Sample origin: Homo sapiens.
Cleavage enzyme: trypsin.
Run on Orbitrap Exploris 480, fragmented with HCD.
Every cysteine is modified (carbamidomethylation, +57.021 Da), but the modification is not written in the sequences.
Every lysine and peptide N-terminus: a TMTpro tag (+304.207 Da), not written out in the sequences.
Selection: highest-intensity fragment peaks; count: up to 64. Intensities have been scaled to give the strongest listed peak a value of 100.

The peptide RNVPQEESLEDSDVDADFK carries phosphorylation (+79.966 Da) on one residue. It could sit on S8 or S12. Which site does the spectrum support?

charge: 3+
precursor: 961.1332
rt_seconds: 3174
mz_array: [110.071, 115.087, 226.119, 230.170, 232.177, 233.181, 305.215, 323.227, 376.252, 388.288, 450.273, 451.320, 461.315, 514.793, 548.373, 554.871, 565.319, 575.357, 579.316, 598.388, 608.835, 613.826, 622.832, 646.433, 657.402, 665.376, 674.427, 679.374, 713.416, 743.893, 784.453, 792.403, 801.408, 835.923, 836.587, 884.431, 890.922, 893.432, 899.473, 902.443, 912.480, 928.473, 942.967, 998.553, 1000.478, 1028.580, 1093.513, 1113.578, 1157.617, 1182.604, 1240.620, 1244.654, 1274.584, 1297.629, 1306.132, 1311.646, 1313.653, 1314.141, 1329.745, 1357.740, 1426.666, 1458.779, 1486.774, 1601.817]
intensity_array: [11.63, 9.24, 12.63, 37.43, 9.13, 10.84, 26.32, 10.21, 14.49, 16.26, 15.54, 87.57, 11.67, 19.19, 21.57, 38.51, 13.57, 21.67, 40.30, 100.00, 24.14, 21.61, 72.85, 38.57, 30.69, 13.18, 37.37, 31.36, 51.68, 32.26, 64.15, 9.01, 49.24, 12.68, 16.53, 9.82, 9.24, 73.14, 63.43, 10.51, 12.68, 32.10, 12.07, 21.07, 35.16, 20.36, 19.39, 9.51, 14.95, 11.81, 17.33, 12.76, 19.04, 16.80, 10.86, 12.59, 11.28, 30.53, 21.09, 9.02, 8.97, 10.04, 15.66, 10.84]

The observation of b8(2+) at 622.832, b10(2+) at 743.893 and b11(2+) at 801.408 is consistent with S12 and inconsistent with S8. Site: S12. Peptide: RNVPQEESLEDS(ph)DVDADFK.

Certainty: 99%
Explained peaks:
y2 598.388
y1 451.320
b13-H3PO4(2+) 893.432
b8(2+) 622.832
y4 784.453
y5 899.473
y3 713.416
b11(2+) 801.408
b7(2+) 579.316
a3 646.433
b3 674.427
b15-H3PO4(2+) 1000.478
b10(2+) 743.893
prec-H3PO4(3+) 928.473
b9(2+) 679.374
b3-NH3 657.402
tag ion 305.215
b2 575.357
b8-H2O(2+) 613.826
a9 1329.745
y6 998.553
b6 1028.580
b17-H3PO4(2+) 1093.513
b6(2+) 514.793
y9-H3PO4 1297.629
b10 1486.774
b5(2+) 450.273
b7 1157.617
b8 1244.654
b12-H3PO4(2+) 835.923
internal PQ 226.119
b14-H3PO4(2+) 942.967
y8-H3PO4 1182.604
b1 461.315
b11 1601.817
a10 1458.779
y7 1113.578
b9 1357.740
b11-H2O(2+) 792.403
y10-H3PO4 1426.666